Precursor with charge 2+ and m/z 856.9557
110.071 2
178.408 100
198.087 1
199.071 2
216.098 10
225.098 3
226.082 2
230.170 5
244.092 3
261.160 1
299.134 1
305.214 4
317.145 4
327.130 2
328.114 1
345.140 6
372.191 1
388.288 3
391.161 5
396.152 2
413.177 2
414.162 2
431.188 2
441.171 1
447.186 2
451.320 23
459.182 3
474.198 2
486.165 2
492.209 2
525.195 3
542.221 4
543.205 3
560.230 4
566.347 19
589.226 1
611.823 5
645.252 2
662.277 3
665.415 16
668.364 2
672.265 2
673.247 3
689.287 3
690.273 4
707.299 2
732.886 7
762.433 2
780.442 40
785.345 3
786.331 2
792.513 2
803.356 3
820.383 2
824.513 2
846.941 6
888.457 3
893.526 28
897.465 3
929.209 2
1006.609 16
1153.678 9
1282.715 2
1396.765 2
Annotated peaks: 451.320 is y1 +K(tmtpro) | 566.347 is y2 +D | 665.415 is y3 +V | 780.442 is y4 +D | 893.526 is y5 +I | 1006.609 is y6 +L | 1153.678 is y7 +F | 1282.715 is y8 +E | 1396.765 is y9 +N | 216.098 is b2 +TN | 317.145 is b3 +T | 431.188 is b4 +N | 560.230 is b5 +E | 707.299 is b6 +F | 820.383 is b7 +L | 762.433 is y4-18 | 198.087 is b2-18 | 199.071 is b2-17 | 299.134 is b3-18 | 413.177 is b4-18 | 414.162 is b4-17 | 542.221 is b5-18 | 543.205 is b5-17 | 689.287 is b6-18 | 690.273 is b6-17 | 803.356 is b7-17 | 226.082 is int NE-18 | 244.092 is int NE | 261.160 is int FL | 327.130 is int TNE-18 | 345.140 is int TNE | 391.161 is int NEF | 459.182 is int NTNE | 492.209 is int TNEF | 305.214 is intact tag
Call: TNTNEFLIDVDK(tmtpro) (confidence 99%)
Modified residues: a TMTpro tag on K12
Elemental formula: C69[13C]7H122N16[15N]2O26
Precursor mass error: +0.9 ppm
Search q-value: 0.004
Protein: Tissue factor (F3, P13726)
Residues: 202-213
Residues the ladder does not order: T1-N2

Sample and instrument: The sample is from Homo sapiens. Sample conditions: strain: HCT116; material: cell lysate; extract: soluble fraction after 48-58 °C heat gradient; multiplexed treatments: water control, O-acetyl-ADP-ribose, ADP-ribose, nicotinamide, NAD, AMP (1 mM each). Digestion was done with trypsin. MS/MS on Orbitrap Fusion Lumos, fragmentation by HCD.